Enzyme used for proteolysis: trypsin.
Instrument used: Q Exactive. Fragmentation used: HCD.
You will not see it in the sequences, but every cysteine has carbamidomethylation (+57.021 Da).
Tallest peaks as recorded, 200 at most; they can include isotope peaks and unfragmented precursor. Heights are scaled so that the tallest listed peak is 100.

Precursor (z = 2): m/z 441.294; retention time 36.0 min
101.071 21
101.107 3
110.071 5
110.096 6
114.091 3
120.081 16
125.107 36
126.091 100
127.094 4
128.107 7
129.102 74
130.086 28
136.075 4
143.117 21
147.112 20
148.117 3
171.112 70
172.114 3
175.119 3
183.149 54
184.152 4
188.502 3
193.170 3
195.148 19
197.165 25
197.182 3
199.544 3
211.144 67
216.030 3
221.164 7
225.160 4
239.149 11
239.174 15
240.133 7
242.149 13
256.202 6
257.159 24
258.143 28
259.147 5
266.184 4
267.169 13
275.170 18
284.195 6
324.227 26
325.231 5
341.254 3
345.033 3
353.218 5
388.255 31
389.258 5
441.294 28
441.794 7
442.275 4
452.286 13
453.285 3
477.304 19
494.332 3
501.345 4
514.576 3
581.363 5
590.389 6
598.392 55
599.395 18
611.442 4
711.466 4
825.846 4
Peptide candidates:
- [Acetyl]-KLPIIQK [highly likely, 90%]
Modifications: acetylation on the N-terminus
Molecular formula: C42H76N10O10
Measured neutral mass: 880.573 Da
Order not shown by the fragments: P3-I4
Ion assignments:
- y1, 147.112
- y2, 275.170
- y3, 388.255
- y5, 598.392
- b1, 171.112
- b2, 284.195
- b4, 494.332
- y1-H2O, 129.102
- y1-NH3, 130.086
- y2-H2O, 257.159
- y2-NH3, 258.143
- y5-NH3, 581.363
- b2-H2O, 266.184
- b2-NH3, 267.169
- b4-NH3, 477.304
- b5-NH3, 590.389
- a1, 143.117
- a2, 256.202
- precursor++, 441.294
- int. LPI, 324.227
- int. PIIQ, 452.286
- imm(Q), 101.071
- imm(K), 101.107
- y1 iso1, 148.117
- b1 iso1, 172.114
- y2-NH3 iso1, 259.147
- int. LPI iso1, 325.231
- y3 iso1, 389.258
- precursor++ iso1, 441.794
- int. PIIQ iso1, 453.285
- y5 iso1, 599.395